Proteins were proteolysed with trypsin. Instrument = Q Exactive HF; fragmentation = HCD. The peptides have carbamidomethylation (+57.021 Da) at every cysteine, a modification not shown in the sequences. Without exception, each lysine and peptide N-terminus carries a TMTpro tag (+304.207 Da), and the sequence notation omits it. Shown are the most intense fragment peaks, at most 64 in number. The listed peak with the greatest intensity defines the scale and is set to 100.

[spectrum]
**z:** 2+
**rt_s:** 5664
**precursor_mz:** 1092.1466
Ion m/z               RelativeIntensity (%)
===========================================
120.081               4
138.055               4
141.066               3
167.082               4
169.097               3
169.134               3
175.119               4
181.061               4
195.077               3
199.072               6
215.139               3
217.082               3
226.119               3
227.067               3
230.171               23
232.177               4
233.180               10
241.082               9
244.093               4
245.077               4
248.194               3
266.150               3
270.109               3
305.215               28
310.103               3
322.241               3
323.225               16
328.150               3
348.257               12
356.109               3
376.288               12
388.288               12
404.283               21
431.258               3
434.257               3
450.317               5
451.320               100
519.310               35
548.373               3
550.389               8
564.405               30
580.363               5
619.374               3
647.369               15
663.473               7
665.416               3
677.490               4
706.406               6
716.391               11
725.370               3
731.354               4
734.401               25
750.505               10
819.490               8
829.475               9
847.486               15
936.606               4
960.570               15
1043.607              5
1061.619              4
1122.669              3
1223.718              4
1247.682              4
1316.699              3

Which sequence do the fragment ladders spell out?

Precursor neutral mass is 2182.279 Da (m/z 1092.1466, charge state 2+).

y fragments, read from the C-terminus, starting with one water and one proton (19.018):
y1 451.320: +432.302 = K(+304.21)
y2 564.405: +113.085 = L/I
y3 663.473: +99.068 = V
y4 750.505: +87.032 = S
y6 936.606: +186.101 = maybe S + V; order not shown
y? 1122.669: +186.063 = maybe W, or A + D, or E + G; order not shown
y? 1223.718: +101.049 = T
MH+ exceeds the last y ion by 959.57, corresponding to a gap that this step does not resolve

b ladder, read from the N-terminal end, beginning with a proton (1.007):
b1 404.283: +403.276 = V with the terminal +304.21
b2 519.310: +115.027 = D
b3 647.369: +128.059 = Q
b4 734.401: +87.032 = S
b5 847.486: +113.085 = L/I
b6 960.570: +113.084 = L/I
b7 1061.619: +101.049 = T
b? 1247.682: +186.063 = maybe W, or A + D, or E + G; order not shown

Putting the steps together: VDQSLLT(186.063 Da)(186.101 Da)SVLK. This is not a full sequence. Any L could be I.

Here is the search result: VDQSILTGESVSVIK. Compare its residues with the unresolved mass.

GE accounts for the 186.063 gap (calc. 186.064).
SV accounts for the 186.101 gap (calc. 186.100).
The peptide's calculated mass is 2182.271 Da.

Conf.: 0.99
Assigned peaks: 199.07 internal ES-H2O; 215.14 internal LT; 217.08 internal ES; 244.09 internal DQ; 305.22 whole tag; 376.29 a1; 404.28 b1; 451.32 y1; 519.31 b2; 564.41 y2; 619.37 a3; 647.37 b3; 663.47 y3; 706.41 a4; 716.39 b4-H2O; 734.40 b4; 750.51 y4; 819.49 a5; 829.48 b5-H2O; 847.49 b5; 936.61 y6; 960.57 b6; 1043.61 b7-H2O; 1061.62 b7; 1122.67 y8; 1223.72 y9; 1247.68 b9; 1316.70 b10-H2O